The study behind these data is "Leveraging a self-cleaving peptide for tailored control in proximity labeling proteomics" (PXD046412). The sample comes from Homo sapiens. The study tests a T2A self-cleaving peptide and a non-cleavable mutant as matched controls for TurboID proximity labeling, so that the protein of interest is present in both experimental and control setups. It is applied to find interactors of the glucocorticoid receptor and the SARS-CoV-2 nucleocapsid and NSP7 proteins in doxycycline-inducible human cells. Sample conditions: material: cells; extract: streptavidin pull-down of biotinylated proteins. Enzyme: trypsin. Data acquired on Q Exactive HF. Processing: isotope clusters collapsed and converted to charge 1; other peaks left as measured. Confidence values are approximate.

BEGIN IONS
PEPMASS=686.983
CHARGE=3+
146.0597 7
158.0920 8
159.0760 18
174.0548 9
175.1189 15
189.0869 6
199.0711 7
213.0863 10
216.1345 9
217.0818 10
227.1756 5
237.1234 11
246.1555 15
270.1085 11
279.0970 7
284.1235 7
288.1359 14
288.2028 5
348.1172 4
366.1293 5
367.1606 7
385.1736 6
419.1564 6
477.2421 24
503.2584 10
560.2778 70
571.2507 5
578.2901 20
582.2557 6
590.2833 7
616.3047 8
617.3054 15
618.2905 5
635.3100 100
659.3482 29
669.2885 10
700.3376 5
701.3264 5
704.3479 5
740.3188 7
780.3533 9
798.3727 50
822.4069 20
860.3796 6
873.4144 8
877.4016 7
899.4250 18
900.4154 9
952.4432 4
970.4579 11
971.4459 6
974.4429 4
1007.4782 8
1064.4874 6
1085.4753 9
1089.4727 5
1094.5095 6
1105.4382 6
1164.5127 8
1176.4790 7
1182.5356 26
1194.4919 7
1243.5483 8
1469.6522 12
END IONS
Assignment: ASESSKPW[+3.9949]PDATYGTGSASR [85%]
Modified residues: oxidation to kynurenine on W8 | Share of listed intensity explained: 70% | Cleavages seen: 11 of 19 | Protein: Thyroid hormone receptor-associated protein 3 (THRAP3, Q9Y2W1) | Residues: 216-235 | Precursor neutral mass: 2057.927 Da | Order not fixed by the main ion series: A1-S2, E3-K6, P7-W8, G16-S19
Peak assignments: 635.3100 (y7) | 560.2778 (y6-H2O) | 798.3727 (y8) | 1182.5356 (y12) | 477.2421 (y5) | 578.2901 (y6) | 899.4250 (y9) | 159.0760 (b2) | 175.1189 (y1) | 617.3054 (y7-H2O) | 288.1359 (PW[+3.9949] internal) | 1469.6522 (y14) | 270.1085 (b3-H2O) | 970.4579 (y10) | 503.2584 (SKPW[+3.9949] internal) | 213.0863 (PD internal) | 217.0818 (SE internal) | 216.1345 (SK internal) | 780.3533 (y8-H2O) | 1085.4753 (y11) | 158.0920 (y1-NH3) | 1243.5483 (b12-H2O) | 1164.5127 (y12-H2O) | 199.0711 (SE-H2O internal) | 590.2833 (b6) | 284.1235 (PDA internal) | 877.4016 (b8) | 385.1736 (PDAT internal) | 189.0869 (SE-CO internal) | 860.3796 (b8-NH3) | 618.2905 (y7-NH3) | 571.2507 (PW[+3.9949]PDA internal) | 1089.4727 (b10) | 952.4432 (y10-H2O) | 974.4429 (b9)